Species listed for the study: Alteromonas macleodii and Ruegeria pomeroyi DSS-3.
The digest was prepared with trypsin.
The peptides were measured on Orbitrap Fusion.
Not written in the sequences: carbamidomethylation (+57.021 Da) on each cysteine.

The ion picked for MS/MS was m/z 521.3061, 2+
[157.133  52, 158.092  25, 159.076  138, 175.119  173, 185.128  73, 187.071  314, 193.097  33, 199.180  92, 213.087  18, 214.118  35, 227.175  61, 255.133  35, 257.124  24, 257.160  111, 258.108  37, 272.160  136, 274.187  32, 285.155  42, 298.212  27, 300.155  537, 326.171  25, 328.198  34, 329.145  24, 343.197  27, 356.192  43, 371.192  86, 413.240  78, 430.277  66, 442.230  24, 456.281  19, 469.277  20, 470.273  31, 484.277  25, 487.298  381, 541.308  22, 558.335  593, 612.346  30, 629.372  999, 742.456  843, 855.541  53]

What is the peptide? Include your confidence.
DAILAAGGVVR (confidence 0.99)

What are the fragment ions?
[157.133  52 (internal AI-CO), 158.092  25 (y1-NH3), 159.076  138 (a2), 175.119  173 (y1), 185.128  73 (internal AI), 187.071  314 (b2), 193.097  33 (unknown), 199.180  92 (internal IL-CO), 213.087  18 (unknown), 214.118  35 (internal GGV), 227.175  61 (internal IL), 255.133  35 (unknown), 257.124  24 (internal AAGG), 257.160  111 (y2-NH3), 258.108  37 (unknown), 272.160  136 (a3), 274.187  32 (y2), 285.155  42 (internal AGGV), 298.212  27 (internal AIL), 300.155  537 (b3), 326.171  25 (unknown), 328.198  34 (unknown), 329.145  24 (unknown), 343.197  27 (unknown), 356.192  43 (unknown), 371.192  86 (unknown), 413.240  78 (b4), 430.277  66 (y4), 442.230  24 (unknown), 456.281  19 (a5), 469.277  20 (unknown), 470.273  31 (y5-NH3), 484.277  25 (b5), 487.298  381 (y5), 541.308  22 (y6-NH3), 558.335  593 (y6), 612.346  30 (unknown), 629.372  999 (y7), 742.456  843 (y8), 855.541  53 (y9)]

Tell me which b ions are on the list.
b2, b3, b4 and b5.

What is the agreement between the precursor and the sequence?
-0.2 ppm, based on a calculated m/z of 521.3062.